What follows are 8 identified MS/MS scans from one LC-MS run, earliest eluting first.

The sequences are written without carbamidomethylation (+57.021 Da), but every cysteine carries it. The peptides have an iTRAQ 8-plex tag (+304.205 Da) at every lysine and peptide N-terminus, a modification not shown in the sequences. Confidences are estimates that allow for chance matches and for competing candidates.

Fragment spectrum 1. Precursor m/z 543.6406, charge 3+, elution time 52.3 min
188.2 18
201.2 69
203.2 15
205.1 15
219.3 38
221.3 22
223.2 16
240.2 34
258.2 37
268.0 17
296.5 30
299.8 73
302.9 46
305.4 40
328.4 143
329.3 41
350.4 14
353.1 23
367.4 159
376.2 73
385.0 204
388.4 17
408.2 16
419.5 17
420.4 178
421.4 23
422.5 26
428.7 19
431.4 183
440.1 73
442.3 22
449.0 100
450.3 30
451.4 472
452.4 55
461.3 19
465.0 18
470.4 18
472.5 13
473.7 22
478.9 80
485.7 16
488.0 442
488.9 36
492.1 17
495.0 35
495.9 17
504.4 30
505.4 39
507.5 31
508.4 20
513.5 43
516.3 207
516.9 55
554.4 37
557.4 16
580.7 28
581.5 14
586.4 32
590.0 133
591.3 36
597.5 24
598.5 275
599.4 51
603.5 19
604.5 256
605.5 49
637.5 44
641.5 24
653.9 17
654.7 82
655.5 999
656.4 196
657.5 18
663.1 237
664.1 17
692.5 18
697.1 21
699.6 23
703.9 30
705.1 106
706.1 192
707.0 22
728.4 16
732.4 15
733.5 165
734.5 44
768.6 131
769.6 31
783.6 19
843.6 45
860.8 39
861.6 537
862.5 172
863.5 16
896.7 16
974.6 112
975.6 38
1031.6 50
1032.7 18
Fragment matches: 299.8 y2 2+ | 328.4 y3 2+ | 367.4 b4 2+ | 385.0 y4 2+ | 420.4 b1 | 421.4 b1 M+1 | 431.4 b5 2+ | 449.0 y5 2+ | 451.4 y1 | 452.4 y1 M+1 | 488.0 b6 2+ | 505.4 a2 | 513.5 y6 2+ | 516.3 b7 2+ | 586.4 b3-H2O | 590.0 b8 2+ | 598.5 y2 | 599.4 y2 M+1 | 604.5 b3 | 637.5 y3-H2O | 655.5 y3 | 656.4 y3 M+1 | 733.5 b4 | 734.5 b4 M+1 | 768.6 y4 | 769.6 y4 M+1 | 843.6 b5-H2O | 861.6 b5 | 862.5 b5 M+1 | 896.7 y5 | 974.6 b6 | 975.6 b6 M+1 | 1031.6 b7 | 1032.7 b7 M+1
Sequence: DIAEQLGM[Oxidation]K
Certainty: high, 99%
Alternative assignments: none

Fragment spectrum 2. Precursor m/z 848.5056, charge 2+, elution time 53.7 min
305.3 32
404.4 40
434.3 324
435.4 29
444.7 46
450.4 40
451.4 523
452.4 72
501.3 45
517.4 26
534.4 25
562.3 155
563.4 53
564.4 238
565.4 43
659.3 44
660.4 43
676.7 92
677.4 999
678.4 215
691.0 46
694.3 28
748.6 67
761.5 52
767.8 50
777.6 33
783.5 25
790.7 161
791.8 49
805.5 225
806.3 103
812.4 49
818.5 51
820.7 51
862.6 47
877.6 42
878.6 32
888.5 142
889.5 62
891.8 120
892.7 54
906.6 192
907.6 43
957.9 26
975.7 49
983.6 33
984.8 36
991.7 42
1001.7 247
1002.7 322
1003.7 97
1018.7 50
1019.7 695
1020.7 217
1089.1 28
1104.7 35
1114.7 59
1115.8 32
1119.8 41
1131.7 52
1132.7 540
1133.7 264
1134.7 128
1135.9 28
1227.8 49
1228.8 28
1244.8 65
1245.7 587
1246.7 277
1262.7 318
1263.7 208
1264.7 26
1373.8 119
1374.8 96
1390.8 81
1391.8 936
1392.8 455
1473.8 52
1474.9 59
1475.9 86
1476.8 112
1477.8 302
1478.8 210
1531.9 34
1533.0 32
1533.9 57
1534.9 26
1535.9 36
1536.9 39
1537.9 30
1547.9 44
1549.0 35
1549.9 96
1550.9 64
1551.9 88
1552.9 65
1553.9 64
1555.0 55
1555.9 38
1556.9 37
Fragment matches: 434.3 b1 | 435.4 b1 M+1 | 451.4 y1 | 452.4 y1 M+1 | 534.4 a2 | 562.3 b2 | 563.4 b2 M+1 | 564.4 y2 | 565.4 y2 M+1 | 659.3 b3-H2O | 677.4 y3 or b3 | 790.7 y4 | 791.8 y4 M+1 | 805.5 b4 | 888.5 b5-H2O | 891.8 y5 | 892.7 y5 M+1 | 906.6 b5 | 907.6 b5 M+1 | 1001.7 y6-H2O | 1002.7 y6-NH3 | 1003.7 y6-NH3 M+1 | 1019.7 y6 | 1020.7 y6 M+1 | 1104.7 a7 | 1114.7 b7-H2O | 1132.7 b7 | 1133.7 b7 M+1 | 1134.7 y7 | 1135.9 y7 M+1 | 1227.8 b8-H2O | 1244.8 y8-H2O | 1245.7 b8 | 1246.7 b8 M+1 | 1262.7 y8 | 1263.7 y8 M+1
Sequence: EQDQTLLLK
Certainty: high, 99%
Alternative assignments: none

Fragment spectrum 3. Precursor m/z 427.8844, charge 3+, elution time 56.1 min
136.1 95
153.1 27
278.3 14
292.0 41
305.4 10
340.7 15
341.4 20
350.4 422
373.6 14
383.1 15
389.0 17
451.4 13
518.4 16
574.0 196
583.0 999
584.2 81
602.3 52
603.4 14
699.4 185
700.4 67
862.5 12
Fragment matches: 136.1 imm(Y) | 341.4 y6-H2O 2+ | 350.4 y6 2+ | 574.0 b7-H2O 2+ | 583.0 b7 2+ | 602.3 y5 | 603.4 y5 M+1 | 699.4 y6 | 700.4 y6 M+1 | 862.5 y7
Sequence: DYPFHAEV
Certainty: high, 98%
Alternative assignments: none

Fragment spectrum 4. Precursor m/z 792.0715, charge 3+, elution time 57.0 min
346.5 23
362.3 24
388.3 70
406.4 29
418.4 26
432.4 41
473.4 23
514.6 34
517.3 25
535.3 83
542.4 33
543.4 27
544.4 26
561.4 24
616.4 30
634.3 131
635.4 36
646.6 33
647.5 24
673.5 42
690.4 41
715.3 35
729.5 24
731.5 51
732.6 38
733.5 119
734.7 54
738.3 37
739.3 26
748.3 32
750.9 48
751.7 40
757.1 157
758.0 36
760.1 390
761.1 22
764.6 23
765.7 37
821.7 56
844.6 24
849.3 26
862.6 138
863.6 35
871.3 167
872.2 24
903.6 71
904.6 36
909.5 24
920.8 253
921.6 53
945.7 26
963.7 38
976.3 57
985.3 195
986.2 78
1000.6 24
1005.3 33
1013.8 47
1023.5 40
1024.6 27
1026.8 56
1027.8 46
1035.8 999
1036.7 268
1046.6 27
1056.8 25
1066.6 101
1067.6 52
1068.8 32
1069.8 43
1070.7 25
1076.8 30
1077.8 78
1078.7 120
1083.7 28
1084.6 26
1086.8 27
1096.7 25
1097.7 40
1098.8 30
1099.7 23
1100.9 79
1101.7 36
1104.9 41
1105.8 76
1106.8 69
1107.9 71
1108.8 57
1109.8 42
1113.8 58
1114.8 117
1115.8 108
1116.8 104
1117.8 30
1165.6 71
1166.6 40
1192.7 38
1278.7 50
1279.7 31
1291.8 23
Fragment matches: 406.4 b1 | 432.4 y3 | 517.3 b2-H2O | 535.3 b2 | 561.4 y4 | 616.4 b3-H2O | 634.3 b3 | 635.4 b3 M+1 | 690.4 y5 | 733.5 b4 | 734.7 b4 M+1 | 757.1 y12 2+ | 862.6 b5 | 863.6 b5 M+1 | 871.3 y14 2+ | 920.8 y15 2+ | 963.7 b6 | 985.3 y16 2+ | 1046.6 b7-H2O | 1066.6 y8-NH3 | 1067.6 y8-NH3 M+1 | 1192.7 b8 | 1291.8 b9
Sequence: TEVVETTQVYTEEETRR
Certainty: high, 99%
Alternative assignments: none

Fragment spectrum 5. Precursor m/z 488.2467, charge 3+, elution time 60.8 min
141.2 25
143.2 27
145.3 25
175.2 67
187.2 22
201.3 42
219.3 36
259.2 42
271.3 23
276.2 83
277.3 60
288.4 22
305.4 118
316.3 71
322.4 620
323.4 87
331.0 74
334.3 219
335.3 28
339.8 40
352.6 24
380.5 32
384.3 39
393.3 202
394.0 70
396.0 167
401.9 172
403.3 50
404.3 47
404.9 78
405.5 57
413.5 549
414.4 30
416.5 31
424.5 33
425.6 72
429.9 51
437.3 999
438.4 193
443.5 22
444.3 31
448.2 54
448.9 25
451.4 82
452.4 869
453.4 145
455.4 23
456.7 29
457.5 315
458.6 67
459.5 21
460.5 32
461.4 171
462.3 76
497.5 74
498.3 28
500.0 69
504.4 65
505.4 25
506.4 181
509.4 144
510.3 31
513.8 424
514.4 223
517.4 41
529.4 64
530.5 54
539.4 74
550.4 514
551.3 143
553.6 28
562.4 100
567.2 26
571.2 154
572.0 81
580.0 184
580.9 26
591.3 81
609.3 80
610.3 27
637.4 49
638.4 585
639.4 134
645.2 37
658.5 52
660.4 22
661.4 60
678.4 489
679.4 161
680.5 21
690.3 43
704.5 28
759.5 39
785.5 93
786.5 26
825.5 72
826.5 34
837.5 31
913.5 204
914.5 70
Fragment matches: 175.2 y1 | 322.4 y2 | 339.8 y5 2+ | 393.3 b4 2+ | 413.5 y6 2+ | 437.3 y3 | 438.4 y3 M+1 | 452.4 b1 | 453.4 b1 M+1 | 457.5 b5 2+ | 506.4 y8 2+ | 509.4 b2 | 510.3 b2 M+1 | 513.8 b6 2+ | 550.4 y4 | 551.3 y4 M+1 | 562.4 b7-H2O 2+ | 571.2 b7 2+ | 638.4 b3 | 639.4 b3 M+1 | 678.4 y5 | 679.4 y5 M+1 | 785.5 b4 | 786.5 b4 M+1 | 825.5 y6 | 826.5 y6 M+1 | 913.5 b5 | 914.5 b5 M+1
Sequence: FGEM[Oxidation]QLDFR
Certainty: high, 99%
Alternative assignments: none

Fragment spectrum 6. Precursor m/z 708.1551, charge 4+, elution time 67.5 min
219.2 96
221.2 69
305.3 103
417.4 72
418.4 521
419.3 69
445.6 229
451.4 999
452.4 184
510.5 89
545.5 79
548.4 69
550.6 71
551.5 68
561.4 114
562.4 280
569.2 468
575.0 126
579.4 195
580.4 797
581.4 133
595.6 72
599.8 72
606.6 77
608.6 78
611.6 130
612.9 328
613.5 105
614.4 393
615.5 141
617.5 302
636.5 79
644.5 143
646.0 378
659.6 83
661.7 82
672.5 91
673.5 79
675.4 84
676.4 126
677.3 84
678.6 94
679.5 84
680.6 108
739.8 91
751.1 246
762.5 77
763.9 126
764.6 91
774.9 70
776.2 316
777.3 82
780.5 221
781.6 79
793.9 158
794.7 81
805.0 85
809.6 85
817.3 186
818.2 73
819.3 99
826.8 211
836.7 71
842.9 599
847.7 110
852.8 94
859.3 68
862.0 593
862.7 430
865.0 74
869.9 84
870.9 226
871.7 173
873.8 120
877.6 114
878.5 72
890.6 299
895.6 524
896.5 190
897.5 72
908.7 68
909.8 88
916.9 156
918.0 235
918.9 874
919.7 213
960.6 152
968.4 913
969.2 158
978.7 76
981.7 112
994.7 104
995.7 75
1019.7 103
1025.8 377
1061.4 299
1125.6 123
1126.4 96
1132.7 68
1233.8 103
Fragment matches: 418.4 b1 | 419.3 b1 M+1 | 451.4 y1 | 452.4 y1 M+1 | 562.4 y2-H2O | 580.4 y2 | 581.4 y2 M+1 | 614.4 b3 | 615.5 b3 M+1 | 739.8 y14 3+ | 762.5 y4-H2O | 776.2 b8 2+ | 780.5 y4 | 781.6 y4 M+1 | 826.8 b9 2+ | 862.0 b10 2+ | 877.6 y5-H2O | 895.6 y5 | 896.5 y5 M+1 | 918.9 b11 2+ | 968.4 b12 2+ | 994.7 y6 | 1025.8 b13 2+ | 1061.4 b14 2+
Sequence: IPVPEDKYTALVDAEEK
Certainty: high, 99%
Alternative assignments: none

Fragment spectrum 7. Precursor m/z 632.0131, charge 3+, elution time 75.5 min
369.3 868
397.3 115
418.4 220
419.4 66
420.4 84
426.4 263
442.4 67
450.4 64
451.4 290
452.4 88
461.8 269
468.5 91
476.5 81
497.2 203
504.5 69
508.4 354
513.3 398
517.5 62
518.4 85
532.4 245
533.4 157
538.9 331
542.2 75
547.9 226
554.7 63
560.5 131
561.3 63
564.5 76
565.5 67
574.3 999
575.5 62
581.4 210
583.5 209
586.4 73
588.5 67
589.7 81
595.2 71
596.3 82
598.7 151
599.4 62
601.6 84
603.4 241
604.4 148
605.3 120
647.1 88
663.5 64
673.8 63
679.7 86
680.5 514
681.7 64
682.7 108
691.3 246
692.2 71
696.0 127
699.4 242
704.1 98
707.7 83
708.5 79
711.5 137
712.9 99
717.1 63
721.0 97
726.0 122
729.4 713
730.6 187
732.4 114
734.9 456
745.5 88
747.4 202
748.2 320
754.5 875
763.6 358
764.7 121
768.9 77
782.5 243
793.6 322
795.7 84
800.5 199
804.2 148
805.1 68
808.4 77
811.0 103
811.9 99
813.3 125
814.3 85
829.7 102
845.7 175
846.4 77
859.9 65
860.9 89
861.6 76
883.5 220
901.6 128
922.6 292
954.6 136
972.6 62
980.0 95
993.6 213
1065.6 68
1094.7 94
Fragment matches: 369.3 y3 | 418.4 b1 | 419.4 b1 M+1 | 426.4 y4 | 451.4 y9 2+ | 513.3 y5 | 538.9 b7-H2O 2+ | 547.9 b7 2+ | 581.4 b2 | 583.5 b8 2+ | 680.5 b3 | 681.7 b3 M+1 | 729.4 y7 | 730.6 y7 M+1 | 734.9 b11 2+ | 754.5 b12-H2O 2+ | 763.6 b12 2+ | 793.6 b4 | 800.5 y8 | 922.6 b5 | 972.6 y10 | 993.6 b6 | 1094.7 b7
Sequence: LYVLEATATDSGPPR
Certainty: high, 99%
Alternative assignments: none

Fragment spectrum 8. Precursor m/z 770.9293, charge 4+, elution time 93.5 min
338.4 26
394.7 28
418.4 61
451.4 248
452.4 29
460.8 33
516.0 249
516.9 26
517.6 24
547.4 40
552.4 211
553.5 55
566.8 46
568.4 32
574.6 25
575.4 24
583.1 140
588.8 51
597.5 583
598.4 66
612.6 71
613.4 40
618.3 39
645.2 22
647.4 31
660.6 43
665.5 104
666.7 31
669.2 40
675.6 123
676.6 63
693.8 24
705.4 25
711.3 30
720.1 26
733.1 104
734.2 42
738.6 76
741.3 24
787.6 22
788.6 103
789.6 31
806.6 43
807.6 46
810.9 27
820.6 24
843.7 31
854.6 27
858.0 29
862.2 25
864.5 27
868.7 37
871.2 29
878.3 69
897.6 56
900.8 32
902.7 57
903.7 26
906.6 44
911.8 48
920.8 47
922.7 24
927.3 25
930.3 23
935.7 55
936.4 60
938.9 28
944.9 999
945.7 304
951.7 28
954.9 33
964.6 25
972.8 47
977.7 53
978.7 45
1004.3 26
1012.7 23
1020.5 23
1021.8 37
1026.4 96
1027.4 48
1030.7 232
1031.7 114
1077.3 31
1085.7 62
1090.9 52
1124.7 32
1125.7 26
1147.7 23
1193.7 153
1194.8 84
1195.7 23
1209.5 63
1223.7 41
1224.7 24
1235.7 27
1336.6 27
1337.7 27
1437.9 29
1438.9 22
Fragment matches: 418.4 b1 | 451.4 y1 | 452.4 y1 M+1 | 516.0 b6 2+ | 547.4 b2 | 552.4 y2 | 553.5 y2 M+1 | 597.5 b7 2+ | 665.5 y3 | 666.7 y3 M+1 | 675.6 b3 | 676.6 b3 M+1 | 788.6 b4 | 789.6 b4 M+1 | 902.7 b5 | 903.7 b5 M+1 | 944.9 y13 2+ | 1012.7 b6-H2O | 1026.4 y14 2+ | 1030.7 b6 | 1031.7 b6 M+1 | 1193.7 b7 | 1194.8 b7 M+1
Sequence: LEQLNQYPDFNNYLIFVLTK
Certainty: high, 99%
Alternative assignments: none

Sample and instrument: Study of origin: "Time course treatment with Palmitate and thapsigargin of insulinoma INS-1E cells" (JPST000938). Taxonomy: Rattus rattus. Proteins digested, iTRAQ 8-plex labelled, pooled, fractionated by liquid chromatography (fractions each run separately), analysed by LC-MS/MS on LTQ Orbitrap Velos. Conditions of this sample: material: INS-1E insulinoma cells; strain: INS-1E. The proteins had been digested by trypsin. MS instrument: LTQ Orbitrap Velos | fragmentation: CID. The fragment scans are low resolution (about ±0.5 m/z).